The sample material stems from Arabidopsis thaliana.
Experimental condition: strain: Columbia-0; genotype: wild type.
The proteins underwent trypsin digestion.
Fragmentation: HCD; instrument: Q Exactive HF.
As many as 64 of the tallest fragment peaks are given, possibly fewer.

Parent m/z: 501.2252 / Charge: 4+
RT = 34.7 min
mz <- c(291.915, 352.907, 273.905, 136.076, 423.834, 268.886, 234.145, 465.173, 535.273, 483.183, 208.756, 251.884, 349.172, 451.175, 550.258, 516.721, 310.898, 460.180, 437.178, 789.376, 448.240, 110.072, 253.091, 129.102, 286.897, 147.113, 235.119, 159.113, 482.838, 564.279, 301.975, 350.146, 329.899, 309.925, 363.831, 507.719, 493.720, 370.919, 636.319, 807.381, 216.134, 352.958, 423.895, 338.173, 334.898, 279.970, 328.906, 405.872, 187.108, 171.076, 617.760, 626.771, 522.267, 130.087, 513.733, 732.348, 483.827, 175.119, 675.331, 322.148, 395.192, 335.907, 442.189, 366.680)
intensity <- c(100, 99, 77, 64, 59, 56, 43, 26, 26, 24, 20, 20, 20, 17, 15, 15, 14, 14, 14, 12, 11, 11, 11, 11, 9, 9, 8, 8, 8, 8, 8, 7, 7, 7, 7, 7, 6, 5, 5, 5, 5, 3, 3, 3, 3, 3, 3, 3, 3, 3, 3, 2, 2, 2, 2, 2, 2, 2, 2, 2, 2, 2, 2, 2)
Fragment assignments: y1 at 147.113; y2 at 234.145; y3 at 349.172; y4 at 448.240; y5 at 535.273; y6 at 636.319; y9 at 807.381; b4 at 483.183; b8(2+) at 460.180; b9(2+) at 516.721; b11(2+) at 626.771; y1-H2O at 129.102; y1-NH3 at 130.087; y2-H2O at 216.134; y7-H2O at 675.331; y7-H2O(2+) at 338.173; y8-H2O at 732.348; y8-H2O(2+) at 366.680; y9-H2O at 789.376; y9-H2O(2+) at 395.192; b3-H2O at 350.146; b4-H2O at 465.173; b8-H2O(2+) at 451.175; b9-H2O(2+) at 507.719; b11-H2O(2+) at 617.760; internal-PHS at 322.148; internal-DPHS at 437.178; internal-PHSDI at 550.258; imm. H at 110.072; imm. Y at 136.076
Peptide: ETHDPHSDIYGGGTSVDSK
Confidence: very strong, 99%
Lower-ranked matches: none
PTMs: none
Calculated monoisotopic mass: 2000.8712 Da
Precursor mass error: +0.3 ppm
Share of listed intensity explained: 40%
Cleavages seen: 11 of 18
Precursor neutral mass: 2000.872 Da